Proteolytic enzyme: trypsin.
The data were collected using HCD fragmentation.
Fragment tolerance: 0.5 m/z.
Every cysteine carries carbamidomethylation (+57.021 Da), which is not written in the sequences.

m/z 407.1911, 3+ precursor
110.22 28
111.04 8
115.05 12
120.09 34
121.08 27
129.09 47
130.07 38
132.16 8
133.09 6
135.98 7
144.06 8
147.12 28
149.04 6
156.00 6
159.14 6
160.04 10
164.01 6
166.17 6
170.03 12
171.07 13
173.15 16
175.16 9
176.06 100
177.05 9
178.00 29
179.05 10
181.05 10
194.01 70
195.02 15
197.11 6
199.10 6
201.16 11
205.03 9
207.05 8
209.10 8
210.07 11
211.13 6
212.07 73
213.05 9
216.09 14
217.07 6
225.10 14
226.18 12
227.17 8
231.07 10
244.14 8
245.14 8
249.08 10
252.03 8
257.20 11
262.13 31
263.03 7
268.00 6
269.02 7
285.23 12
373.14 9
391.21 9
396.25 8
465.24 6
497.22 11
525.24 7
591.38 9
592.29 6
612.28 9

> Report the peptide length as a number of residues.
Residue count: 10.

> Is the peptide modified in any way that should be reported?
No reportable modification.

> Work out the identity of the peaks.
129.09 y1-H2O+; 120.09 immonium F; 262.13 y2+; 147.12 y1+; 110.22 immonium H; 216.09 b2+; 373.14 y3-H2O+; 391.21 y3+; 591.38 y5+; 244.14 y2-H2O+; 199.10 b2-NH3+

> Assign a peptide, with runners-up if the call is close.
* SQEFHSLEDK - firm

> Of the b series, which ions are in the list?
b2.

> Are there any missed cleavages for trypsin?
None present.

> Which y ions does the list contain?
y1, y2, y3 and y5.

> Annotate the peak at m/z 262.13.
That's y2+ at m/z 262.13, in other words the last 2 residues (DK), charge 1+.